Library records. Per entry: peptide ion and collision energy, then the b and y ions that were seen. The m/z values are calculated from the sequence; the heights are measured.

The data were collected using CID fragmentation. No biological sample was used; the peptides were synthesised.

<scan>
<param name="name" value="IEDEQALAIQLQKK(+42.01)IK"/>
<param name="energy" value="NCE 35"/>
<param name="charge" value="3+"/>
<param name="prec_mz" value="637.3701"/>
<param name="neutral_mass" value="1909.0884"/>
<mass>243.134 358.161 648.424 712.453 776.975 825.957 834.488 899.009</mass>
<intensity>7 1 4 6 7 2 100 29</intensity>
<ion>"b2" "b3" "y11++" "y12++" "y13++" "b14++" "y14++" "y15++"</ion>
</scan>

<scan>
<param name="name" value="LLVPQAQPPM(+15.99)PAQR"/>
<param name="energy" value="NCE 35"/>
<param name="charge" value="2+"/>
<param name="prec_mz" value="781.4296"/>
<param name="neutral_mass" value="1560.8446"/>
<mass>471.267 618.811 622.392 668.346 715.356 750.451 812.408 940.467 1011.504 1091.592 1236.615</mass>
<intensity>5 100 3 12 2 21 47 6 4 3 7</intensity>
<ion>"y4" "y11++" "b6" "y12++" "y6" "b7" "y7" "y8" "y9" "b10" "y11"</ion>
</scan>

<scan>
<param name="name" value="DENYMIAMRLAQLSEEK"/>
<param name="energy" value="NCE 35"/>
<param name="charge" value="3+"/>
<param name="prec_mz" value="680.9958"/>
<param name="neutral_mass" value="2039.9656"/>
<mass>245.077 276.155 359.120 405.198 459.251 492.230 522.183 537.301 562.747 602.821 605.314 619.289 638.340 653.224 654.807 694.882 718.837 733.373 760.402 766.308 775.379 804.410 818.895 837.345 841.934 883.416 898.955 917.494 947.937 968.385</mass>
<intensity>8 2 7 2 2 7 15 13 12 18 6 4 28 9 31 40 5 20 69 10 6 8 4 3 37 2 100 4 7 17</intensity>
<ion>"b2" "y2" "b3" "y3" "y8++" "y4" "b4" "y9++" "b9++" "y10++" "y5" "b10++" "y11++" "b5" "b11++" "y12++" "b12++" "y6" "y13++" "b6" "b13++" "y7" "b14++" "b7" "y14++" "b15++" "y15++" "y8" "b16++" "b8"</ion>
</scan>

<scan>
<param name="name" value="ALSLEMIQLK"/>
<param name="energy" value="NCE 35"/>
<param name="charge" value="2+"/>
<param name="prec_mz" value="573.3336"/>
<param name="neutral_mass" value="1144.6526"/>
<mass>185.128 260.197 272.160 385.245 388.255 437.757 481.273 501.340 514.287 537.815 632.380 645.328 758.412 761.423 874.507 886.470 961.539 999.554</mass>
<intensity>2 11 42 28 34 25 4 36 23 4 43 23 30 100 50 15 1 20</intensity>
<ion>"b2" "y2" "b3" "b4" "y3" "y7++" "y8++" "y4" "b5" "y9++" "y5" "b6" "b7" "y6" "y7" "b8" "y8" "b9"</ion>
</scan>

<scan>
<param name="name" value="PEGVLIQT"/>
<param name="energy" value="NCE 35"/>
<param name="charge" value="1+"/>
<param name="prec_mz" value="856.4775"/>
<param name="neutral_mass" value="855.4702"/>
<mass>284.124 383.193 474.292 496.277 573.361 609.361 630.382 737.419</mass>
<intensity>9 28 4 48 6 100 6 87</intensity>
<ion>"b3" "b4" "y4" "b5" "y5" "b6" "y6" "b7"</ion>
</scan>

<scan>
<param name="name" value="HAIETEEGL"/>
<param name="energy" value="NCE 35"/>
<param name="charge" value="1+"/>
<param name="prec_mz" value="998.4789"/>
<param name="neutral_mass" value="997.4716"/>
<mass>322.187 451.230 548.256 552.278 677.299 681.320 790.383 810.363 861.420 867.384</mass>
<intensity>7 23 5 16 6 35 11 100 3 45</intensity>
<ion>"b3" "b4" "y5" "b5" "y6" "b6" "y7" "b7" "y8" "b8"</ion>
</scan>